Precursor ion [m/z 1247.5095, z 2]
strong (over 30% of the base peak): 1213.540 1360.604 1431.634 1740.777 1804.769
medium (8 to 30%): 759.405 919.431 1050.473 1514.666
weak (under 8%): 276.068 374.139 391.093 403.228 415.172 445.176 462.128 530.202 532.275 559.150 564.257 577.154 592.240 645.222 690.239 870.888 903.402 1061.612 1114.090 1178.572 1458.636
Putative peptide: GEC[Carbamidomethyl]DDLPEM[Oxidation]AFYMC[Carbamidomethyl]GGLEEVR (almost certain)
Formula: C103H156N26O38S4
Explained intensity: 86%
Protein's organism: Toxoplasma gondii
Observed mass: 2493.004 Da
Assignments: y3 +EVR = 403.228 | y4 +E = 532.275 | y7 +GGL = 759.405 | y8 +C[Carbamidomethyl] = 919.431 | y9 +M = 1050.473 | y10 +Y = 1213.540 | y11 +F = 1360.604 | y12 +A = 1431.634 | y15 +PEM[Oxidation] = 1804.769 | b4 = 462.128 | b5 +D = 577.154 | b6 +L = 690.239 | y15-CH4SO = 1740.777 | b5-H2O = 559.150 | int. PEM[Oxidation] = 374.139 | int. C[Carbamidomethyl]DD = 391.093 | int. PEM[Oxidation]A = 445.176 | int. PEM[Oxidation]AF = 592.240

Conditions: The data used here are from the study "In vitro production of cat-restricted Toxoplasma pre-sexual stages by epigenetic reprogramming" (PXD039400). Species in the dataset: Homo sapiens and Toxoplasma gondii RH. Sample conditions: strain: RH AP2XII-1 mAID / AP2XI-2 mAID; material: infected human foreskin fibroblast cells; genotype: AP2XII-1 and AP2XI-2 conditional double knockdown (auxin-inducible degron); treatment: indole-3-acetic acid (AP2 depletion); time: 48 h; medium: DMEM with 10% fetal bovine serum. Peptides were generated by digestion with trypsin. The mass spectrometer used for acquisition was Q Exactive HF.